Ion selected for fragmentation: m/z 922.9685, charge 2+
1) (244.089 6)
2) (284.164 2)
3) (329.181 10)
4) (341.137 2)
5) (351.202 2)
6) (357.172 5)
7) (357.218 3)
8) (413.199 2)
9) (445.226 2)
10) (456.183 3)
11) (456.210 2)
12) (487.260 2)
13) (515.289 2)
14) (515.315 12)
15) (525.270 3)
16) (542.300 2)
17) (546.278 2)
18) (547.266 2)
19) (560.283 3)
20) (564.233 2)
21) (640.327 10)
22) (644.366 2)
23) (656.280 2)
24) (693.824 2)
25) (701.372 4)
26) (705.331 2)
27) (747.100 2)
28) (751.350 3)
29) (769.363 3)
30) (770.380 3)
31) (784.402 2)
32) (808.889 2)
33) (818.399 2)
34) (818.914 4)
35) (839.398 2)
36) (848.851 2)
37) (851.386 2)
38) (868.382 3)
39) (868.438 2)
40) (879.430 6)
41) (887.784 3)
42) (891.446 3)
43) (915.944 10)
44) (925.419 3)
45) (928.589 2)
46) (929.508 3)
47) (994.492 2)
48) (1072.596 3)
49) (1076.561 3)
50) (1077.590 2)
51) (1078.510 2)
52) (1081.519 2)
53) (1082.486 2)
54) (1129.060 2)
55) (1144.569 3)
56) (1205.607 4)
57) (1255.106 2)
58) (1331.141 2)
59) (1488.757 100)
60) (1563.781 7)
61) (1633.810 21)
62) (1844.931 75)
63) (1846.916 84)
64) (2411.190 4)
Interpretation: GDAIPSVEVFEGEPGKK[hydroxyisobutyryl] (0.75) or GDAIPSVEVFEGEPGK[hydroxyisobutyryl]K (0.15)
Protein's organism: Mus musculus; Precursor neutral mass: 1843.922 Da
Labelled peaks for the first candidate: 244.089 = b3; 329.181 = a4; 357.172 = b4; 413.199 = int. PSVE; 515.315 = y4; 640.327 = b7; 644.366 = y5; 701.372 = y6; 751.350 = b8-H2O; 769.363 = b8; 868.438 = b9; 1076.561 = y9; 1144.569 = b11; 1205.607 = y10; 1488.757 = y13; 1844.931 = precursor

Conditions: The sample was prepared from Mus musculus. Recorded for this sample: material: kidney. The enzyme used for digestion was trypsin. Instrument = timsTOF Pro. Charge deconvolution was applied to those fragments whose charge was readable.